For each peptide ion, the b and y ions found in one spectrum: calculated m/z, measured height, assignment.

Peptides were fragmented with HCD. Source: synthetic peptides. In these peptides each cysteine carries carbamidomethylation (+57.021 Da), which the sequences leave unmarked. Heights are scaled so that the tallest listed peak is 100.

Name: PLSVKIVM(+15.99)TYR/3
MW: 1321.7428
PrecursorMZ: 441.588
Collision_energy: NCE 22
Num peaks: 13
211.144 15 b2
298.176 2 b3
343.171 3 y5^2
369.250 3 b7^2
439.230 3 y3
463.760 11 y7^2
513.294 6 y8^2
556.810 100 y9^2
586.265 6 y4
613.352 46 y10^2
685.334 6 y5
798.418 5 y6
926.513 2 y7

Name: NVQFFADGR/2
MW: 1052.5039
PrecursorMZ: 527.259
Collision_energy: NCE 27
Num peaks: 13
214.119 32 b2
232.140 20 y2
283.140 5 y5^2
342.177 23 b3
347.167 7 y3
418.204 18 y4
420.704 7 y7^2
470.238 3 y8^2
489.246 6 b4
565.273 37 y5
712.341 75 y6
822.378 7 b7
840.400 100 y7

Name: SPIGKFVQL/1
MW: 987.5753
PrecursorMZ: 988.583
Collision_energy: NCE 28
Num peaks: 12
185.092 7 b2
260.160 2 y2
298.176 15 b3
355.198 14 b4
483.293 55 b5
630.361 71 b6
634.392 13 y5
691.414 40 y6
729.429 100 b7
804.498 6 y7
857.488 59 b8
901.551 6 y8

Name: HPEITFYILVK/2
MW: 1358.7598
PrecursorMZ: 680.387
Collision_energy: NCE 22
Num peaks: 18
147.113 6 y1
235.119 32 b2
246.181 6 y2
359.265 3 y3
364.162 1 b3
477.246 1 b4
501.258 7 b8^2
557.800 8 b9^2
607.334 4 b10^2
611.858 100 y10^2
883.529 4 y7
888.425 2 b7
996.613 6 y8
1001.509 10 b8
1114.593 9 b9
1125.655 31 y9
1213.662 6 b10
1222.708 19 y10

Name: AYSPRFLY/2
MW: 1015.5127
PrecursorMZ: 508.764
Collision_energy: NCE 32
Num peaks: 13
182.081 18 y1
235.108 23 b2
295.165 1 y2
322.140 4 b3
348.197 3 y5^2
442.234 1 y3
575.294 2 b5
598.335 4 y4
695.388 53 y5
722.362 4 b6
782.420 100 y6
835.446 6 b7
945.483 6 y7

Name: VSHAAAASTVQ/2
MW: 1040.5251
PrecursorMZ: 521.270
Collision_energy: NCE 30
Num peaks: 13
147.076 100 y1
246.145 16 y2
304.661 2 b7^2
324.167 3 b3
395.204 6 b4
398.701 1 b9^2
466.241 10 b5
537.278 15 b6
608.315 27 b7
647.336 1 y7
695.347 10 b8
796.395 14 b9
895.463 8 b10

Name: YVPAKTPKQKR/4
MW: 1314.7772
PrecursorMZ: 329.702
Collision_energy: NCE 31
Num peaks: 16
175.119 20 y1
263.139 6 b2
280.187 4 y4^2
303.214 11 y2
319.538 2 y8^3
328.714 34 y5^2
351.889 100 y9^3
379.238 24 y6^2
431.272 34 y3
443.285 15 y7^2
478.804 50 y8^2
527.330 24 y9^2
559.367 15 y4
656.420 57 y5
757.468 18 y6
885.563 2 y7